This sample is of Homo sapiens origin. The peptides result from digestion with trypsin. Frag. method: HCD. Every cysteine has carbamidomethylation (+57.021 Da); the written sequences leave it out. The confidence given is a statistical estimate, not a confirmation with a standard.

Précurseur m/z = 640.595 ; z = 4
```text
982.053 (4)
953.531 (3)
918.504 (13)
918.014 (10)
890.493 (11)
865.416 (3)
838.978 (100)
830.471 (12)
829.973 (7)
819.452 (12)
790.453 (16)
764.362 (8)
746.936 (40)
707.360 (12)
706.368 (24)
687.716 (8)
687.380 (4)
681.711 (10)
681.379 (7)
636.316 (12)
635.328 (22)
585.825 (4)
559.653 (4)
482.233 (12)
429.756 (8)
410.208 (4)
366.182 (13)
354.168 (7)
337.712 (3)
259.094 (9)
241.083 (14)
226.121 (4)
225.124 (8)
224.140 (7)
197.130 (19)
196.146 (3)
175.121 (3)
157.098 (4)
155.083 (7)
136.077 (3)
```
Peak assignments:
* 175.12 = y1
* 635.33 = y5
* 706.37 = y6
* 819.45 = y7
* 890.49 = y8
* 746.94 = y13^2+
* 790.45 = y14^2+
* 838.98 = y15^2+
* 559.65 = y15^3+
* 918.01 = y17^2+
* 953.53 = y18^2+
* 982.05 = y19^2+
* 687.38 = y20^3+
* 829.97 = y15-H2O^2+
* 830.47 = y15-NH3^2+
* 224.14 = b2-H2O
* 225.12 = b2-NH3
* 354.17 = b3-NH3
* 482.23 = b4-H2O
* 764.36 = b8-H2O
* 865.42 = b9-H2O
* 918.50 = b18-H2O^2+
* 155.08 = internal PG
* 197.13 = internal PV
* 226.12 = internal PGA
* 241.08 = internal EE-H2O
* 259.09 = internal EE
* 687.72 = y20^3+ isotope
Best hit: QLEEPGAGTPSPVRLHALAGFQQR
How sure: 99%
Formula: C112H179N35O34 | Calculated monoisotopic mass: 2558.3354 Da | Bonds covered: 12 of 23